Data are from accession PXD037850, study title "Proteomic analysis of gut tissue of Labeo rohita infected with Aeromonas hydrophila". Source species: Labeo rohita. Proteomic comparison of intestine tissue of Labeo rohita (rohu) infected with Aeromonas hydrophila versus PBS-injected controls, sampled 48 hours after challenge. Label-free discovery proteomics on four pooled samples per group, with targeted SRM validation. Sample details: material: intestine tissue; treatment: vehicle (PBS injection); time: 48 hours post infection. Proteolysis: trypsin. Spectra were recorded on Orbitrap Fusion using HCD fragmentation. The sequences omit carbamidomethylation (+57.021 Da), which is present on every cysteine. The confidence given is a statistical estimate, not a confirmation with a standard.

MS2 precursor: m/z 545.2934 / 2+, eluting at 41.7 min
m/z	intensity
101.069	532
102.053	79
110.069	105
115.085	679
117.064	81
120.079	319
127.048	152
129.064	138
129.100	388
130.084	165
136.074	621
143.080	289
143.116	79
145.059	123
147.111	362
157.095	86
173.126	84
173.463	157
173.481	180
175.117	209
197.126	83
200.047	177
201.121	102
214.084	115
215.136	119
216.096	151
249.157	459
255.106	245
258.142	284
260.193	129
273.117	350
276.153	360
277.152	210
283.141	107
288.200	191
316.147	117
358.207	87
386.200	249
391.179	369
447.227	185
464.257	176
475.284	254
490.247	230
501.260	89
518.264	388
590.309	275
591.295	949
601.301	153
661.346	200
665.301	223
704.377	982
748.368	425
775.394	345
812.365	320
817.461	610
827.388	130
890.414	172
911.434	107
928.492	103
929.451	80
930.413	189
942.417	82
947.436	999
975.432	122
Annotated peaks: 101.069 Imm-Q, 102.053 Imm-E, 117.064 a2, 127.048 b2-H2O, 129.100 y1-H2O, 130.084 y1-NH3, 145.059 b2, 147.111 y1, 255.106 b3-H2O, 258.142 y2-H2O, 273.117 b3, 276.153 y2, 316.147 internal TVD, 358.207 a4, 386.200 b4, 391.179 y3, 464.257 y8-H2O(2+), 490.247 y4, 591.295 y5, 704.377 y6, 817.461 y7, 928.492 y8-NH3
Potential peptides:
1. GSQLITVDEK | 99%
Formula: C46H80N12O18
Precursor error: +0.8 ppm
Protein match: NADH dehydrogenase [ubiquinone] iron-sulfur protein 4, mitochondrial (ROHU_022915, A0A498MPP0)
Protein's organism: Labeo rohita